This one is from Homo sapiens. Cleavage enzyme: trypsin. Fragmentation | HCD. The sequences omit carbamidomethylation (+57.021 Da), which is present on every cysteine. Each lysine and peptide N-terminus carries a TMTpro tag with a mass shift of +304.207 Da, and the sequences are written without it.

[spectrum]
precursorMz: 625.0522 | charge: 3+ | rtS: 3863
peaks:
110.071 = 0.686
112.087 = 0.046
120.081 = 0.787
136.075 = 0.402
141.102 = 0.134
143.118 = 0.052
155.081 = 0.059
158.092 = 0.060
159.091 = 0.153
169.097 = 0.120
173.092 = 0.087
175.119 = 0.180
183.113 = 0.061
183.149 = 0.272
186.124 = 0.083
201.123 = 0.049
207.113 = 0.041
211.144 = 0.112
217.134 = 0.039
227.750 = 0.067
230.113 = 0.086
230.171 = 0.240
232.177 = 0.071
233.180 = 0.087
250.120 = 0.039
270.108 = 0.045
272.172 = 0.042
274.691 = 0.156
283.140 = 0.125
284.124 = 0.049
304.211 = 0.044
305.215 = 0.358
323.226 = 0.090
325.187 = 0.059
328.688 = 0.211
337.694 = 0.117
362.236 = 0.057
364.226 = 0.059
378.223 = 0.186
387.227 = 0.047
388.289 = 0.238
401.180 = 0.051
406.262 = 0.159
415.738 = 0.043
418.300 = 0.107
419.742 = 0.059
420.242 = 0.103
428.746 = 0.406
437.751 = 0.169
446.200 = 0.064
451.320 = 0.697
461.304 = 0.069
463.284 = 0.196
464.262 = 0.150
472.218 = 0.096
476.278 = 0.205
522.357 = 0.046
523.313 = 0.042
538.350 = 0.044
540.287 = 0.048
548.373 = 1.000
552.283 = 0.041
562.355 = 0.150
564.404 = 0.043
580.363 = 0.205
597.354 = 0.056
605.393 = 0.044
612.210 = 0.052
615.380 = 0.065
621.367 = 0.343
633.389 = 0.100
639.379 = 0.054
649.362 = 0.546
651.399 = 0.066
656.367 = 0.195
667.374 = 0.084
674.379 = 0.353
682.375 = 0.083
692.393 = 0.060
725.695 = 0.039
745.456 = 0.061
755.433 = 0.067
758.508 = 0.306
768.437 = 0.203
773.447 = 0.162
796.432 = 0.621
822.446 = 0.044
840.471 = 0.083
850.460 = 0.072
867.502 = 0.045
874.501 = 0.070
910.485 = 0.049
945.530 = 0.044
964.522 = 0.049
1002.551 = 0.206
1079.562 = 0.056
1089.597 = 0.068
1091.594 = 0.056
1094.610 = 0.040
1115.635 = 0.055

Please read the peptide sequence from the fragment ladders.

At charge 3+, a precursor m/z of 625.0522 gives a neutral mass of 1872.135 Da.

From the C-terminus, the y series, with water plus one proton (19.018) as its origin:
y1 451.320: +432.302 = K(+304.21)
y2 548.373: +97.053 = P
y4 758.508: +210.135 = possibly L/I + P (order not shown)
Last y ion to MH+: 1114.63 = an unresolved gap

b-ion ladder, read starting at the N-terminus, from a single proton (1.007):
b1 362.236: +361.229 = G with the terminal +304.21
b 476.278: +114.042 = a gap consistent with N, or G + G
b 674.379: +198.101 = possibly P + T (order not shown)
b 773.447: +99.068 = V
b 874.501: +101.054 = T
b 945.530: +71.029 = A
b 1002.551: +57.021 = G
b 1115.635: +113.084 = L/I

Together the steps give G(114.042 Da)(198.101 Da)VTAGL(210.135 Da)PK, with each open stretch written as its mass. Each L may be isoleucine.

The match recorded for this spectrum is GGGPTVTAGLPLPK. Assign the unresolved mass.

114.042 = GG (calculated 114.043)
198.101 = PT (calculated 198.100)
210.135 = PL (calculated 210.137)
Its calculated mass is 1872.133 Da, and the precursor gives 1872.135.

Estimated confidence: confident, 99%
Peaks accounted for:
int. TAG	230.113
y2++	274.691
intact tag	305.215
b1	362.236
y1	451.320
b3	476.278
y2	548.373
b5-H2O	656.367
b5	674.379
a6	745.456
b6-H2O	755.433
y4	758.508
b6	773.447
b7	874.501
b8	945.530
b9	1002.551
b10	1115.635